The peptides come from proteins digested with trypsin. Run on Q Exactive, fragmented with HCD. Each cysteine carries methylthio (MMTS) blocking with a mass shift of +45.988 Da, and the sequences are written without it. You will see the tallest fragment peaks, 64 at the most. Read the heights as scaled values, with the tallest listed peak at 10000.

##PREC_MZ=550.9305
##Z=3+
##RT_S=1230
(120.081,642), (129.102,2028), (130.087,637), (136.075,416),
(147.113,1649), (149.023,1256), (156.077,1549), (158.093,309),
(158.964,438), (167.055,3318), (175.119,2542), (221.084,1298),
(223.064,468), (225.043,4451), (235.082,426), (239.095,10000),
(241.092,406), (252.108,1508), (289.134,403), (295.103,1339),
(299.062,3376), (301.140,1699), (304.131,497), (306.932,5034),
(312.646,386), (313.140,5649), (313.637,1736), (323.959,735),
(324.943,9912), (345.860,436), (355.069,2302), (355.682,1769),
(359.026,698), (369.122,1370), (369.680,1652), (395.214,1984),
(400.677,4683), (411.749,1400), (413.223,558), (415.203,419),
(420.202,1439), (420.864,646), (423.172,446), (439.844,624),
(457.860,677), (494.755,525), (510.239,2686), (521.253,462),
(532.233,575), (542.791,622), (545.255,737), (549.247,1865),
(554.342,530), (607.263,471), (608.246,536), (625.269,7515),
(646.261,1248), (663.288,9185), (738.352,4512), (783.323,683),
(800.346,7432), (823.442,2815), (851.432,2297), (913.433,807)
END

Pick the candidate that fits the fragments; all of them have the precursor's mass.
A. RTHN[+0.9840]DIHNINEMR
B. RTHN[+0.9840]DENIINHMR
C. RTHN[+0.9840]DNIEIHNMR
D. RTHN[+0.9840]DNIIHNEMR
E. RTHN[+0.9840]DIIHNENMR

E fits best.

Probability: 99%
Ion assignments:
663.29	y5
625.27	b5
800.35	y6
313.14	b5++
400.68	y6++
738.35	b6
823.44	a7
510.24	b4
175.12	y1
851.43	b7
395.21	b3
549.25	y4
369.68	b6++
252.11	int(HN)
420.20	y3
646.26	y5-NH3
913.43	y7
545.26	parent-NH3+++
783.32	y6-NH3
608.25	b5-NH3
494.76	b8++
304.13	b5-H2O++
607.26	b5-H2O
289.13	y2-NH3
158.09	y1-NH3